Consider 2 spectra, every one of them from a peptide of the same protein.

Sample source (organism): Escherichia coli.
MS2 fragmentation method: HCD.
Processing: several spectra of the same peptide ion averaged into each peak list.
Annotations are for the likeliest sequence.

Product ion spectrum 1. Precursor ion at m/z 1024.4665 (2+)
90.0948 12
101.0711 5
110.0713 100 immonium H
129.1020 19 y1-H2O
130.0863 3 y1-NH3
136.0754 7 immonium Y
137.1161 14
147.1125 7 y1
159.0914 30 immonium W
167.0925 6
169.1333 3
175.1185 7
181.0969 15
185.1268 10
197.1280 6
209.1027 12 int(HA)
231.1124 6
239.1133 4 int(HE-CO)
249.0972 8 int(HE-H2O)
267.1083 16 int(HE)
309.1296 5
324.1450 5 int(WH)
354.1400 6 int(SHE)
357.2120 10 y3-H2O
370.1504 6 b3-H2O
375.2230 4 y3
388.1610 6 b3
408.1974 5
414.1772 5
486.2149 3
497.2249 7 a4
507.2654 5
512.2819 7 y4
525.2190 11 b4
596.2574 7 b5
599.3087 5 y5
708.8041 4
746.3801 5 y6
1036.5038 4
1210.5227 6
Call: NSWHANKGEYDFSHEVK, confident

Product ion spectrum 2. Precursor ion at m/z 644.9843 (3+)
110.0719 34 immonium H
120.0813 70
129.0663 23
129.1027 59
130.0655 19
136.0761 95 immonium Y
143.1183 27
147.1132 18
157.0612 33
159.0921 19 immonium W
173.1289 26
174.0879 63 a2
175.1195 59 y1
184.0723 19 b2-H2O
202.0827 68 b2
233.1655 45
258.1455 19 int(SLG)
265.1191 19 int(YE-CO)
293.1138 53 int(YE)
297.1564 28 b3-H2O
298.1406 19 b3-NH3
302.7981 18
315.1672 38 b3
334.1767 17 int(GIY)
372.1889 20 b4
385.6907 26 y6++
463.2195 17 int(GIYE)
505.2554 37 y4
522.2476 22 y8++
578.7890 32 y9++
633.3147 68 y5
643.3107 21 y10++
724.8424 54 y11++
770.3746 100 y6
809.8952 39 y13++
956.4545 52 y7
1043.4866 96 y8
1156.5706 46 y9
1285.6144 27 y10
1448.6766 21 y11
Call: NSLGIYELSWHQAMQR, confident

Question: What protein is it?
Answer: D-2-hydroxyglutarate dehydrogenase (ydiJ, P77748).

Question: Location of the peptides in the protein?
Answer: NSWHANKGEYDFSHEVK (651-667), NSLGIYELSWHQAMQR (966-981).

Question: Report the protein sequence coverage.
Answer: 33 of its 1018 residues (3%).